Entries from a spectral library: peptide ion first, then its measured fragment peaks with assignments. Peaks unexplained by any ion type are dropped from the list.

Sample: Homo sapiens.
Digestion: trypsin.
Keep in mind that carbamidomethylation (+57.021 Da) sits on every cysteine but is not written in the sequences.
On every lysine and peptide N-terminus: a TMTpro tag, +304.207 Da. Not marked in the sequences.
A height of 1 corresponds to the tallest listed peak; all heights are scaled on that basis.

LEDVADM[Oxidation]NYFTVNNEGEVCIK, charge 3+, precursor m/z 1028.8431
451.320 ... 1.000 (y1)
761.437 ... 0.476 (b4)
724.435 ... 0.395 (y3)
662.366 ... 0.393 (b3)
564.404 ... 0.376 (y2)
832.474 ... 0.352 (b5)
418.298 ... 0.261 (b1)
305.215 ... 0.205 (tag ion)
136.076 ... 0.199 (immonium Y)
823.504 ... 0.159 (y4)
547.341 ... 0.133 (b2)
1144.583 ... 0.127 (b8-CH4SO)
120.081 ... 0.120 (immonium F)
1371.643 ... 0.107 (b9)
377.112 ... 0.100 (internal DM[Oxidation]N)
1009.569 ... 0.092 (y6)
229.093 ... 0.088 (internal NN)
390.304 ... 0.085 (a1)
262.085 ... 0.077 (internal M[Oxidation]N)
334.107 ... 0.073 (internal ADM[Oxidation])
358.136 ... 0.068 (internal NNE)
1208.575 ... 0.063 (b8)
Chance of being right: 0.99

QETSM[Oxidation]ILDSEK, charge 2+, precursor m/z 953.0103
667.395 ... 1.000 (y3)
451.320 ... 0.961 (y1)
433.273 ... 0.921 (b1)
305.214 ... 0.714 (tag ion)
562.315 ... 0.580 (b2)
833.432 ... 0.440 (b5-CH4SO)
782.421 ... 0.376 (y4)
750.395 ... 0.364 (b4)
663.363 ... 0.332 (b3)
405.278 ... 0.305 (a1)
580.363 ... 0.212 (y2)
534.321 ... 0.176 (a2)
897.430 ... 0.168 (b5)
722.400 ... 0.141 (a4)
1178.656 ... 0.128 (y8-CH4SO)
1010.514 ... 0.100 (b6)
732.384 ... 0.099 (b4-H2O)
Chance of being right: 0.99

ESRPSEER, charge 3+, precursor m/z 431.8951
617.289 ... 1.000 (y5)
175.119 ... 0.949 (y1)
304.162 ... 0.794 (y2)
860.422 ... 0.581 (y7)
434.257 ... 0.343 (b1)
112.087 ... 0.331 (immonium R-NH3)
843.396 ... 0.215 (y7-NH3)
520.235 ... 0.182 (y4)
158.092 ... 0.163 (y1-NH3)
102.055 ... 0.133 (immonium E)
962.522 ... 0.129 (a6)
305.214 ... 0.107 (tag ion)
406.262 ... 0.106 (a1)
599.277 ... 0.095 (y5-H2O)
677.391 ... 0.094 (b3)
287.135 ... 0.078 (y2-NH3)
660.363 ... 0.075 (b3-NH3)
185.092 ... 0.070 (internal PS)
244.140 ... 0.067 (internal SR)
990.518 ... 0.061 (b6)
314.134 ... 0.058 (internal PSE)
443.177 ... 0.057 (internal PSEE)
Chance of being right: 0.98

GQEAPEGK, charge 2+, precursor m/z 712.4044
734.437 ... 1.000 (y4)
690.374 ... 0.713 (b4)
619.337 ... 0.653 (b3)
508.341 ... 0.546 (y2)
805.475 ... 0.319 (y5)
490.294 ... 0.280 (b2)
305.214 ... 0.235 (tag ion)
362.236 ... 0.174 (b1)
591.343 ... 0.172 (a3)
451.321 ... 0.170 (y1)
662.377 ... 0.166 (a4)
916.474 ... 0.115 (b6)
637.384 ... 0.105 (y3)
462.299 ... 0.075 (a2)
934.517 ... 0.067 (y6)
973.495 ... 0.029 (b7)
Chance of being right: 0.99